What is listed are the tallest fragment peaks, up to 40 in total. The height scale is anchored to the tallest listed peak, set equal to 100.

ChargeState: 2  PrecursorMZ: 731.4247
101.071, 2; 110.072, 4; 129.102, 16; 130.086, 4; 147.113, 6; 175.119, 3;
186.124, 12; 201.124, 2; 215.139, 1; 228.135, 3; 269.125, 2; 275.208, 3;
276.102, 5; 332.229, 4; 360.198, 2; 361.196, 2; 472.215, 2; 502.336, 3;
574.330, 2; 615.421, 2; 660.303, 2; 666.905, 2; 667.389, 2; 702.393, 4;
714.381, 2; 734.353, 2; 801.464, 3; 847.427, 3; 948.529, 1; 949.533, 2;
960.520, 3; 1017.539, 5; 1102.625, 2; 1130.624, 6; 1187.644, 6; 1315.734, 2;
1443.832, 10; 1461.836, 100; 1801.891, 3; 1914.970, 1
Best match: ERFETAILGLGKK [0.99]
PTMs: none; Chemical formula: C66H112N18O19; Calculated mass: 1460.8351 Da; Backbone bonds with an ion: 8 of 12; Neutral mass: 1460.835 Da; Order taken from the database: R2-A6
Fragment matches: 1461.836 is prec+; 129.102 is y1-H2O+; 147.113 is y1+; 1187.644 is b11+; 1130.624 is b10+; 1017.539 is b9+; 332.229 is y3+; 130.086 is y1-NH3+; 275.208 is y2+; 847.427 is b7+; 960.520 is b8+; 502.336 is y5+; 228.135 is internal GLG; 1315.734 is b12+; 1102.625 is a10+; 615.421 is y6+; 269.125 is b2-NH3+; 734.353 is b6+; 666.905 is y12++

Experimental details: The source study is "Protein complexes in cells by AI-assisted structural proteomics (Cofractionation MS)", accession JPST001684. Derived from Bacillus subtilis subsp. subtilis str. 168. Digestion of the proteins employed trypsin. Instrument used: Q Exactive.